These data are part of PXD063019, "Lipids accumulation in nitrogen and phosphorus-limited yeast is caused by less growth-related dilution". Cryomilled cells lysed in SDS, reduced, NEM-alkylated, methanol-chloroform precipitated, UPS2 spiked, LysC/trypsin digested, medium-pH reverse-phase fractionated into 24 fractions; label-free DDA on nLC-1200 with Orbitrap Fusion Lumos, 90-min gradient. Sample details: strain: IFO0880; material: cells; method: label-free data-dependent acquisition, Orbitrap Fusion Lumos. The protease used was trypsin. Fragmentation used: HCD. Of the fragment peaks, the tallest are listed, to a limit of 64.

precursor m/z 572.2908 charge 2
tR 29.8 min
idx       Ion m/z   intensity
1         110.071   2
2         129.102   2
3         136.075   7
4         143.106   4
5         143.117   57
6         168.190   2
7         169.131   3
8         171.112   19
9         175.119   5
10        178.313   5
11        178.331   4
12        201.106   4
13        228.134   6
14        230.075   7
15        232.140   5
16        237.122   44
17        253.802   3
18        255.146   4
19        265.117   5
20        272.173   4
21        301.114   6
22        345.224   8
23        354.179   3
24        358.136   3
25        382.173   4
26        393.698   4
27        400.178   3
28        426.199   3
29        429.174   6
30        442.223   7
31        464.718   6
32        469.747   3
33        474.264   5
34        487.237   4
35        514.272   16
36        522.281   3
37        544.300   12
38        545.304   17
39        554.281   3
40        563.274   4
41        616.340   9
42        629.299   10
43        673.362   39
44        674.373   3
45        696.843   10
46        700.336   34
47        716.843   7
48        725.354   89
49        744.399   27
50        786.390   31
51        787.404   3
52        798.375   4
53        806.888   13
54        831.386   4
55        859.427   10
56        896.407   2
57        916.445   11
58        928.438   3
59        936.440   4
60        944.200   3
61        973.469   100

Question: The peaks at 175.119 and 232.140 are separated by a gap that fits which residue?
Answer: Delta = 57.021; match: glycine (G) (residue mass 57.021).

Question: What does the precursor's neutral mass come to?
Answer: By the relation M = (m/z − 1.00728) × 2, M is 1142.567 Da.

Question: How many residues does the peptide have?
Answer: The peptide has 13 residues.

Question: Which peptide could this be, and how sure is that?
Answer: AVGGDAGAAELGR, probability 0.99

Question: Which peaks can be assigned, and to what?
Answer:
y11	973.469
a2	143.117
y7	673.362
y8	744.399
b2	171.112
y5	545.304
y10	916.445
y9	859.427
y6	616.340
y3	345.224
int. GGD	230.075
int. GGDA	301.114
b3	228.134
y2	232.140
y1	175.119
y4	474.264
b5-H2O	382.173
y11++	487.237
b5	400.178

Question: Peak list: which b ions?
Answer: b2, b3 and b5.

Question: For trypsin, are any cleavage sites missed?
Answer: No, none.

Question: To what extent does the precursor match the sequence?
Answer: Referenced to the computed m/z of 572.2913, the error is -0.8 ppm.

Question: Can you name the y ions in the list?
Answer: y1, y2, y3, y4, y5, y6, y7, y8, y9, y10 and y11.